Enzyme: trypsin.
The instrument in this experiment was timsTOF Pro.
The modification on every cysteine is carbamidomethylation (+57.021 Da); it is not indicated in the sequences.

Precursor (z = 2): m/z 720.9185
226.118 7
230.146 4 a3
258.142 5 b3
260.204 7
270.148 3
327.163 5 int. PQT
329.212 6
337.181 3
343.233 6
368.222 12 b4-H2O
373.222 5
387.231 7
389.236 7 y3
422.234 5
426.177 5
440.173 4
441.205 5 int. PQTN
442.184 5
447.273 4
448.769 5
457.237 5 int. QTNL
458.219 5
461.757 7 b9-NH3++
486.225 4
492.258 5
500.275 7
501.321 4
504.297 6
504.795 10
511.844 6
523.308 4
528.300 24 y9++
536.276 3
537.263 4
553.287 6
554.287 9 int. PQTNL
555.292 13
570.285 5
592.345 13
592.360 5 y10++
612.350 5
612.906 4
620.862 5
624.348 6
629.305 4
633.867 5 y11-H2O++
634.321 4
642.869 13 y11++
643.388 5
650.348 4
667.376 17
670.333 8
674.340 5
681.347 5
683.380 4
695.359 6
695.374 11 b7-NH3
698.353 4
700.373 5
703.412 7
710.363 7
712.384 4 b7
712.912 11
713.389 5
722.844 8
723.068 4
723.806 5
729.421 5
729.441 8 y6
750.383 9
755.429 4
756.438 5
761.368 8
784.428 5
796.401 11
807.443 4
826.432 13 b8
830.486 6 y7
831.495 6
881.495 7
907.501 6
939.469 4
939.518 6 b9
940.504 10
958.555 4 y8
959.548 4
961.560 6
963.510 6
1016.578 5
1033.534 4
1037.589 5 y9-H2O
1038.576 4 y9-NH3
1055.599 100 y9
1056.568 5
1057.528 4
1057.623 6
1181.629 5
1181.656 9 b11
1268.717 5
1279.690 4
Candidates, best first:
1) GVTKPQTNLLELK	99%
PTMs: none
Calculated mass: 1439.8348 Da
Specificity: one end was not made by the enzyme
Residues the ladder does not order: G1-V2, L12-K13